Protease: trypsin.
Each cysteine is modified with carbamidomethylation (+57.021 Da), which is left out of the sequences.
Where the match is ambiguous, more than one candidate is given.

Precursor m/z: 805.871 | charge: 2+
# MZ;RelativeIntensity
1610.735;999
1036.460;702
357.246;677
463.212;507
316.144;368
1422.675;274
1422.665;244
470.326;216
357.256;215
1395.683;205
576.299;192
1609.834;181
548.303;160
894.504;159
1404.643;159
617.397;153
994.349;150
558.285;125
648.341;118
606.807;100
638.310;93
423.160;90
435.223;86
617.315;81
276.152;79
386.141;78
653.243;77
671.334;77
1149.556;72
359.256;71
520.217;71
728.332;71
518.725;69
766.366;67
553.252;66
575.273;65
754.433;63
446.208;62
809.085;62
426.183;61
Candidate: GMFSM[Oxidation]M[Oxidation]NYFLPLK (99%)
Modifications: oxidation on M5 and oxidation on M6; Elemental formula: C74H111N15O19S3; Share of listed intensity explained: 40%; Cleavages seen: 6 of 12; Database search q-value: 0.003
Ions assigned: y3 (357.25), y4 (470.33), y5 (617.40), y10++ (638.31), b6-CH4SO (653.24), y7 (894.50), b8 (994.35), y11-H2O (1404.64), y11 (1422.68), precursor (1610.74)